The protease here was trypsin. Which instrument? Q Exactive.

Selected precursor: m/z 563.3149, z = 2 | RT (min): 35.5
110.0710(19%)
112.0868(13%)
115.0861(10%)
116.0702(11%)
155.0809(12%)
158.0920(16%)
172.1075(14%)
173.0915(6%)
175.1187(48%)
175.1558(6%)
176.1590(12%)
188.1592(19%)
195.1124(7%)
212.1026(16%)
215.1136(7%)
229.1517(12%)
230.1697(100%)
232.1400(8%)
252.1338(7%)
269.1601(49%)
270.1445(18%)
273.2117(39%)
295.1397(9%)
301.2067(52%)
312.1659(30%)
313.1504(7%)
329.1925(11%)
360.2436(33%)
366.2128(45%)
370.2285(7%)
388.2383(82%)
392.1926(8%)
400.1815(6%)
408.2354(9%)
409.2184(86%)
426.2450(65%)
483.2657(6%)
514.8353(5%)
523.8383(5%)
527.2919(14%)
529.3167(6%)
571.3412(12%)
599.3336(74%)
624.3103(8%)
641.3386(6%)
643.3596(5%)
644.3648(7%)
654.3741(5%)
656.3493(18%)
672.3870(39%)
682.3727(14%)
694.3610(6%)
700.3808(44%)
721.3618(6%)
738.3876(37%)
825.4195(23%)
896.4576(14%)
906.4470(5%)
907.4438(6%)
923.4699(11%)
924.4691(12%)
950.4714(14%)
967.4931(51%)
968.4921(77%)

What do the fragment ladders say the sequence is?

The 2+ precursor at m/z 563.3149 corresponds to a neutral mass of 1124.615 Da.

Stepping through the y ions from the C-terminus, beginning from water plus a proton (19.018):
y1 175.1187: +156.1009 = R
y2 232.1400: +57.0213 = G
y3 329.1925: +97.0525 = P
y4 426.2450: +97.0525 = P
y5 527.2919: +101.0469 = T
y6 641.3386: +114.0467 = N
y7 738.3876: +97.0490 = P
y8 825.4195: +87.0319 = S
Intact peptide (MH+) less the final y ion: 300.20 = A with the terminal +229.16

Reading the b ions from the N-terminus, with a proton (1.007) as the start:
b1 301.2067: +300.1994 = A with the terminal +229.16
b2 388.2383: +87.0316 = S
b4 599.3336: +211.0953 = a mass that would fit N + P
b5 700.3808: +101.0472 = T

We match the spectrum to (tmt)-ASPNTPPGR, calculated mass 1124.614 Da.

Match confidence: very high, 99%
Interpreted peaks: 175.12 is y1; 232.14 is y2; 329.19 is y3; 426.25 is y4; 527.29 is y5; 641.34 is y6; 738.39 is y7; 825.42 is y8; 301.21 is b1; 388.24 is b2; 599.33 is b4; 700.38 is b5; 158.09 is y1-NH3; 215.11 is y2-NH3; 312.17 is y3-NH3; 408.24 is y4-H2O; 409.22 is y4-NH3; 624.31 is y6-NH3; 721.36 is y7-NH3; 370.23 is b2-H2O; 682.37 is b5-H2O; 273.21 is a1; 360.24 is a2; 571.34 is a4; 672.39 is a5; 155.08 is int PG; 195.11 is int PP; 212.10 is int PN; 252.13 is int PPG; 295.14 is int PNT-H2O; 313.15 is int PNT; 400.18 is int SPNT; 112.09 is immonium R-NH3; 230.17 is whole tag